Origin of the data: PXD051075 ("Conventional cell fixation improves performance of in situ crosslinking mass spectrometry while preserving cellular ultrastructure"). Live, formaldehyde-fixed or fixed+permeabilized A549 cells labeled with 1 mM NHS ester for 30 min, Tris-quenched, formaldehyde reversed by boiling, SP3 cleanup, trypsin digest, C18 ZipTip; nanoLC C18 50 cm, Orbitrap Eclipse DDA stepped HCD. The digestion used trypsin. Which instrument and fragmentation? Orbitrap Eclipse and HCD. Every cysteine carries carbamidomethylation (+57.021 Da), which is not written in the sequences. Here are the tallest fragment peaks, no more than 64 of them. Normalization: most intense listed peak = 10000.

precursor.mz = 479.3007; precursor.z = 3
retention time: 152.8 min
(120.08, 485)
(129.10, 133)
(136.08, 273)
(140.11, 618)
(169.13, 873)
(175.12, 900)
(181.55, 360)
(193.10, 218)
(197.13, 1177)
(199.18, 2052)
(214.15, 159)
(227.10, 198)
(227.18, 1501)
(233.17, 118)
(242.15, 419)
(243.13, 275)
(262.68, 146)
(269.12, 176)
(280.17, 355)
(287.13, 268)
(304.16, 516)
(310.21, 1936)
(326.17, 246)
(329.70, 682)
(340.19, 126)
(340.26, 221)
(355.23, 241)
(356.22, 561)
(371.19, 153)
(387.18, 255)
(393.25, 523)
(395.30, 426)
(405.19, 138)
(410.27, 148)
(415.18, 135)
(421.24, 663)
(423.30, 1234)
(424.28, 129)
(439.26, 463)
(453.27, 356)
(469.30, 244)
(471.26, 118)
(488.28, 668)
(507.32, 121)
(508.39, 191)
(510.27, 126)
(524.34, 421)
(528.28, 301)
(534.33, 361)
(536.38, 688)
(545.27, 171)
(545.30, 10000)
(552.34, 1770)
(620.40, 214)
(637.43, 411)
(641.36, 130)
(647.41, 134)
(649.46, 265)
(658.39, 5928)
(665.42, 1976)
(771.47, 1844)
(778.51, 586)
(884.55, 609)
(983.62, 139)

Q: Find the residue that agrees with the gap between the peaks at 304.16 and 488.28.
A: Delta = 184.12; match: lysine (K) with propionylation (residue mass 184.12).

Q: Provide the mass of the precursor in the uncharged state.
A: 1434.880 Da, obtained as 3 × (m/z − 1.00728).

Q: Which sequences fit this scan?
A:
1) LLEPVLLLGK(prop)ER: fairly high, 90%

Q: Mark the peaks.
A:
169.13: internal PV-CO
175.12: y1
197.13: internal PV
199.18: a2
214.15: internal GK(prop)-CO
227.10: internal EP
227.18: b2
242.15: internal GK(prop)
243.13: internal LE
287.13: y2-NH3
304.16: y2
310.21: internal PVL
326.17: internal EPV
329.70: y5++
340.19: internal LEP
340.26: internal LLL
355.23: internal LGK(prop)
356.22: b3
371.19: internal GK(prop)E
423.30: internal PVLL
439.26: internal LEPV
453.27: b4
471.26: y3-NH3
488.28: y3
524.34: a5
528.28: y4-NH3
534.33: b5-H2O
536.38: internal PVLLL
545.30: y4
552.34: b5
637.43: a6
641.36: y5-NH3
647.41: b6-H2O
658.39: y5
665.42: b6
771.47: y6
778.51: b7
884.55: y7
983.62: y8

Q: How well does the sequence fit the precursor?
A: The theoretical m/z is 479.3009, which gives an error of -0.5 ppm.

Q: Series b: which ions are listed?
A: b2, b3, b4, b5, b6 and b7.

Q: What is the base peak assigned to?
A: The annotation at m/z 545.30 is y4, which stands for the last 4 residues (GKER), charge 1+.